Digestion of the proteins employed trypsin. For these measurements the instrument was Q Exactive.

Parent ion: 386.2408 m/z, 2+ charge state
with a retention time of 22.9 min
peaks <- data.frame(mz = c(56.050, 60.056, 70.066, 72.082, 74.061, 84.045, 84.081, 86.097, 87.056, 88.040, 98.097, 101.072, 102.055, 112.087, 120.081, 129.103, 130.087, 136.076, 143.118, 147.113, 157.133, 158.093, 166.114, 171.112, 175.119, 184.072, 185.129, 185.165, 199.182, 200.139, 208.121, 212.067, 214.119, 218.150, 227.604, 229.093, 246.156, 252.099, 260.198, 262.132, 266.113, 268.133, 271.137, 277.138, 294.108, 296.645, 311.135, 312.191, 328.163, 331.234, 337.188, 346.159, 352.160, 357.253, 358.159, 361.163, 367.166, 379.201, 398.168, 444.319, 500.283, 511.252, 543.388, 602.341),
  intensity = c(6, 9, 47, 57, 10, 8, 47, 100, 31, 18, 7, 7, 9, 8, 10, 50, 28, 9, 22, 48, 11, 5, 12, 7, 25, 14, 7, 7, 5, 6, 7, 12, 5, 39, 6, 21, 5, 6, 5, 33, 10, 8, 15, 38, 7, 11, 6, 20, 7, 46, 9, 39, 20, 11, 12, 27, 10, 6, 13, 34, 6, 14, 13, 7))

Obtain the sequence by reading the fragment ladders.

Since the precursor at m/z 386.2408 has charge 2+, its neutral mass is 770.467 Da.

The y series is read from the C-terminus and starts from water plus a proton (19.018):
y1 147.113: +128.095 = K
y2 218.150: +71.037 = A
y3 331.234: +113.084 = L/I
y4 444.319: +113.085 = L/I
y5 543.388: +99.069 = V
The gap from the last y ion to the whole peptide (MH+) is 228.09, which corresponds to perhaps M + P, or N + N (order unknown)

The b ladder begins at 1.007 (a proton) and is read from the N-terminus:
b2 229.093: +228.086 = perhaps M + P, or N + N (order unknown)
b3 328.163: +99.070 = V

That gives (228.086 Da)VLLAK; these steps do not settle the rest. Each L may be isoleucine.

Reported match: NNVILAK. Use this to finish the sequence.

The gap of 228.086 is NN, calculated 228.086.
The whole peptide comes to 770.465 Da, against 770.467 measured.

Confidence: 99%
Fragment matches: immonium V = 72.082, immonium K-NH3 = 84.081, immonium L/I = 86.097, a1 = 87.056, y1-H2O = 129.103, y1-NH3 = 130.087, y1 = 147.113, y2-H2O = 200.139, b2-NH3 = 212.067, y2 = 218.150, b2 = 229.093, b3-NH3 = 311.135, b3 = 328.163, y3 = 331.234, y4 = 444.319, y5 = 543.388